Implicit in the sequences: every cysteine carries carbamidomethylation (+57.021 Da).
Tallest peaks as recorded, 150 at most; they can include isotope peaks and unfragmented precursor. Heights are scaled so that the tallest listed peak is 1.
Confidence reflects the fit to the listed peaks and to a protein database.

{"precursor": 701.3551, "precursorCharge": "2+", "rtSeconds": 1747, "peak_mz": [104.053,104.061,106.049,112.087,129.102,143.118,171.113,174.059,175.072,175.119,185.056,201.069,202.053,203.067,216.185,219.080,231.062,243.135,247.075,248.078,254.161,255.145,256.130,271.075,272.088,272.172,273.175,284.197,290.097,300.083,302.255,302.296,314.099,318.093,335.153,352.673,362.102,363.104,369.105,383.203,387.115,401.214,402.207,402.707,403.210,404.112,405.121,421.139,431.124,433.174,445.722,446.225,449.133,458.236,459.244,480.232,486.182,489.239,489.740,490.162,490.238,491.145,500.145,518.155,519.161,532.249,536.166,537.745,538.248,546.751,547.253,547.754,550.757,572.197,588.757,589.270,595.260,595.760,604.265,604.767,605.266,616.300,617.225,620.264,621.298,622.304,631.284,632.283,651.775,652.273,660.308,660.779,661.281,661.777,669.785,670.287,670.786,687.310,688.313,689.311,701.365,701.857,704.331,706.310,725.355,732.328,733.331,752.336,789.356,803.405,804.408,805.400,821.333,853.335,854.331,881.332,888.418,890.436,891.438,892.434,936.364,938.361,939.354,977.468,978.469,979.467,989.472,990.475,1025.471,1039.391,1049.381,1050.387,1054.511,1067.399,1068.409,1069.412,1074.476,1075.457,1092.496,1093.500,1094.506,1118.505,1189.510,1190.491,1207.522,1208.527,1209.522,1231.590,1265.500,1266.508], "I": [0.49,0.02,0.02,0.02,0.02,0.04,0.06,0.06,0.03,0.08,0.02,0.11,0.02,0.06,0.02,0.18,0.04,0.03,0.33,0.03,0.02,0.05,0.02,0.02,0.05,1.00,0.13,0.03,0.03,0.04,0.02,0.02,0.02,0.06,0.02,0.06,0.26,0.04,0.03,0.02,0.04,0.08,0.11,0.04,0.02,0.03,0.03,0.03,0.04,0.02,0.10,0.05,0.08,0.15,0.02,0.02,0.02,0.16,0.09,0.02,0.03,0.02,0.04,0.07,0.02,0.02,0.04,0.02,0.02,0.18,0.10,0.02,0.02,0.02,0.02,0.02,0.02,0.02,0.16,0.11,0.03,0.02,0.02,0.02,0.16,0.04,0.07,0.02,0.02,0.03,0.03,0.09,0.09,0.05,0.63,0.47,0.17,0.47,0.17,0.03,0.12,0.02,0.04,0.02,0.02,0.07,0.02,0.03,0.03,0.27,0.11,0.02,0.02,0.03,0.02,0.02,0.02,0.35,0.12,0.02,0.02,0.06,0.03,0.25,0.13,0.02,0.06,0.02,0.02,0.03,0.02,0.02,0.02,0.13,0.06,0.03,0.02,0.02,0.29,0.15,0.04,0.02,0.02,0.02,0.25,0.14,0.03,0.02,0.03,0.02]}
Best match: AVIETVEAGHM[Oxidation]TK
Probability correct: 90%
Competing matches: none in contention
Modified residues: oxidation on M11 | Formula: C59H100N16O21S | Theoretical neutral mass: 1400.6970 Da | Precursor error: -0.9 ppm | Matched intensity: 8% | Bond coverage: 8 of 12 | Taxon: Ectocarpus siliculosus | Precursor neutral mass: 1400.696 Da | Residues the ladder does not order: A1-V2, H10-K13
Fragment assignments: 104.053 is M immonium; 129.102 is y(1)-H2O; 143.118 is a(2); 171.113 is b(2); 284.197 is b(3); 532.249 is y(4); 550.757 is y(10)-H2O^2; 589.270 is y(5); 616.300 is y(11)^2; 660.308 is y(6); 725.355 is y(7)-CH4SO; 789.356 is y(7); 888.418 is y(8); 989.472 is y(9); 990.475 is y(9) M+1; 1054.511 is y(10)-CH4SO; 1118.505 is y(10); 1231.590 is y(11)

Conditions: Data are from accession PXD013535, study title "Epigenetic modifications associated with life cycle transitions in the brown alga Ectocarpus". The sample comes from Ectocarpus siliculosus. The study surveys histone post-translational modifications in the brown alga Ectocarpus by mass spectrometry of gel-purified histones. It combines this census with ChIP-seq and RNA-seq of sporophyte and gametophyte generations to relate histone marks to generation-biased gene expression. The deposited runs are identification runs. Protein digestion was performed with trypsin. Recorded with HCD fragmentation (instrument: Q Exactive HF-X).